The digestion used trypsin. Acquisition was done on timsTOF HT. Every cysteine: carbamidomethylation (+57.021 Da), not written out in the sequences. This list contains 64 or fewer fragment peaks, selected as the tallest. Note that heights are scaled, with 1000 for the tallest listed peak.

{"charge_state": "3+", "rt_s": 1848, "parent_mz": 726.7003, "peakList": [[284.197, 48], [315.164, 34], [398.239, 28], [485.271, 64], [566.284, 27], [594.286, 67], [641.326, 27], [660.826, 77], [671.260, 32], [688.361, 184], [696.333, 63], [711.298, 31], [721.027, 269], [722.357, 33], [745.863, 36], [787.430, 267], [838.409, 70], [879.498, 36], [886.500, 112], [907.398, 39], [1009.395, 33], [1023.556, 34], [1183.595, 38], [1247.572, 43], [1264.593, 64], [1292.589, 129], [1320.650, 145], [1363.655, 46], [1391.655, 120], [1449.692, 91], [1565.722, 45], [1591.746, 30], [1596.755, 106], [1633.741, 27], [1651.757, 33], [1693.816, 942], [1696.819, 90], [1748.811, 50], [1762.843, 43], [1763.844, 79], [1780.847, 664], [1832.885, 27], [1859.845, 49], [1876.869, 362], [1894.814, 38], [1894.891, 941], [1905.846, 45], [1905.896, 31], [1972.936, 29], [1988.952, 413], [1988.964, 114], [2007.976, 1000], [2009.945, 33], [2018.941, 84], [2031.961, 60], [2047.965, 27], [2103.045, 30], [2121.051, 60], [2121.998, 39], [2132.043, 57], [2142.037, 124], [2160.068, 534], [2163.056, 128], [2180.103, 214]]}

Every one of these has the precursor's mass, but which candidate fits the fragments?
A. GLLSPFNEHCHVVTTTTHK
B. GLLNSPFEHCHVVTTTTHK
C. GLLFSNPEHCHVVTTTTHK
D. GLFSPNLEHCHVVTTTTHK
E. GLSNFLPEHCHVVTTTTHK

Choice B (GLLNSPFEHCHVVTTTTHK).

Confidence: very high, 99%
Identified fragments: 284.20 -> b3, 315.16 -> int(LNS), 398.24 -> b4, 485.27 -> b5, 660.83 -> y11++, 671.26 -> int(PFEHC), 688.36 -> y6, 696.33 -> b12++, 721.03 -> parent-NH3+++, 745.86 -> b13++, 787.43 -> y7, 838.41 -> b15-NH3++, 886.50 -> y8, 1023.56 -> y9, 1183.60 -> y10, 1264.59 -> a11, 1292.59 -> b11, 1320.65 -> y11, 1363.66 -> a12, 1391.66 -> b12, 1449.69 -> y12, 1591.75 -> b14, 1596.76 -> y13, 1693.82 -> y14, 1762.84 -> y15-H2O, 1763.84 -> y15-H2O 13C, 1780.85 -> y15, 1894.89 -> b17, 2007.98 -> y17, 2031.96 -> b18, 2103.05 -> y18-H2O, 2121.05 -> y18